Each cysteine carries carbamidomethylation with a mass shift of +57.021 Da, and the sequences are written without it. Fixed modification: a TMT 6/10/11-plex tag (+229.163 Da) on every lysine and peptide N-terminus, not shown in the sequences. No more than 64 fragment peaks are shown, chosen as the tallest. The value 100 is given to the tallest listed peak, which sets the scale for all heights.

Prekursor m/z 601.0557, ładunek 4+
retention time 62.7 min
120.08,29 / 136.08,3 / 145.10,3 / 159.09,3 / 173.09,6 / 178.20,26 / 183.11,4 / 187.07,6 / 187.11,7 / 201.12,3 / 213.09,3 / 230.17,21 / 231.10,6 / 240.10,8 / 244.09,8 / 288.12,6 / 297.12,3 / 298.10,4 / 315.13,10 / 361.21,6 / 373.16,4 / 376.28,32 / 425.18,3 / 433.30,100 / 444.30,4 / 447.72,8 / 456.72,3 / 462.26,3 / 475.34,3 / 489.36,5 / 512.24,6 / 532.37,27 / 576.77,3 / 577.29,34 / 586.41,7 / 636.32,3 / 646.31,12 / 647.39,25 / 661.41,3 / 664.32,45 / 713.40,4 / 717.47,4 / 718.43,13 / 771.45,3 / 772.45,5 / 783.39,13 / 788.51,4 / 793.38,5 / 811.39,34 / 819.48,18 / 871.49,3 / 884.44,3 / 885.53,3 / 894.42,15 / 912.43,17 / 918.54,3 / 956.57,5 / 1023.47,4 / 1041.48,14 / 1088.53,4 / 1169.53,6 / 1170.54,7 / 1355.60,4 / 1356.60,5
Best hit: MTDSFTEQADQVTADVGK - very high
Chemical formula: C96[13C]8H167N23[15N]2O37S
Calculated mass: 2400.1885 Da
Error: +2.2 ppm
Matched intensity: 80%
Bonds covered: 16 of 17
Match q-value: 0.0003
Species: Mus musculus
Order not shown by the fragments: A9-D10
Interpreted peaks: 120.08 = immonium F, 145.10 = internal TA-CO, 173.09 = internal TA, 183.11 = internal VT-H2O, 187.07 = internal AD, 201.12 = internal VT, 213.09 = internal TE-H2O, 230.17 = whole tag, 231.10 = internal TE, 244.09 = internal DQ, 288.12 = internal TAD, 315.13 = internal QAD, 361.21 = b1, 376.28 = y1, 433.30 = y2, 462.26 = b2, 532.37 = y3, 577.29 = b3, 636.32 = a4, 646.31 = b4-H2O, 647.39 = y4, 664.32 = b4, 718.43 = y5, 783.39 = a5, 793.38 = b5-H2O, 811.39 = b5, 819.48 = y6, 884.44 = a6, 894.42 = b6-H2O, 912.43 = b6, 918.54 = y7, 1023.47 = b7-H2O, 1041.48 = b7, 1169.53 = b8, 1170.54 = b8 isotope, 1355.60 = b10, 1356.60 = b10 isotope

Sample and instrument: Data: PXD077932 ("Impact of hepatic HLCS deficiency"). The sample derives from Mus musculus. Sample details: run type: fraction series; material: liver; genotype: Hlcs floxed; time: 24 h fasted; tmt mix: eGFP-injected control and iCre-injected Hlcs liver knockout; fraction: 16. Protease used: trypsin. MS instrument: Orbitrap Fusion Lumos | fragmentation: HCD.